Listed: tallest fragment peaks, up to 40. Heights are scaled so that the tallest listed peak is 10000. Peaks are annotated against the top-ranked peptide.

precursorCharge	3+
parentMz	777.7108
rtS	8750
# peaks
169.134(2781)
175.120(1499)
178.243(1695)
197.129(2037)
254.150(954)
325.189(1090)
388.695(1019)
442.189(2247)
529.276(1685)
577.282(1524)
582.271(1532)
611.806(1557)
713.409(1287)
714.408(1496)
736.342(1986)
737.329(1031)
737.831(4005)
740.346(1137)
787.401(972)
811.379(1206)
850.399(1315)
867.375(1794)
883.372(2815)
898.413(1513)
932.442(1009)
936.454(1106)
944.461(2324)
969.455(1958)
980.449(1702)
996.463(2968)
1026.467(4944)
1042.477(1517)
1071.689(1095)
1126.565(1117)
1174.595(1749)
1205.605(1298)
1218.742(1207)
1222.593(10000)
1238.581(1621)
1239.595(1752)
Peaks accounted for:
175.120 y1
577.282 y5
811.379 y7
898.413 y8
969.455 y9
1026.467 y10
1222.593 y12
611.806 y12++
936.454 y17++
736.342 b6
883.372 b7
996.463 b8
169.134 internal-PV-CO
197.129 internal-PV
254.150 internal-PVG
325.189 internal-PVGA
Candidate: LAM[+15.9949]QEFM[+15.9949]ILPVGASSFAEAMR
Probability correct: 99%
Precursor error: -0.1 ppm
Intensity explained: 52%
Bonds covered: 11 of 20
Taxon: Caenorhabditis elegans
Observed mass: 2330.111 Da
Residues the ladder does not order: L1-Q4, E5-F6, P10-V11, S15-F16, A17-M20

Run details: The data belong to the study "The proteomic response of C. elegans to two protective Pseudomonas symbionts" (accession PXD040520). Species sampled: Caenorhabditis elegans. Experimental condition: material: whole body; genotype: wild type; treatment: Escherichia coli OP50 (control); time: 12 h post L4 (young adult); medium: peptone-free medium plates. Digest: trypsin. Precursors were fragmented using HCD; instrument: Orbitrap Fusion Lumos.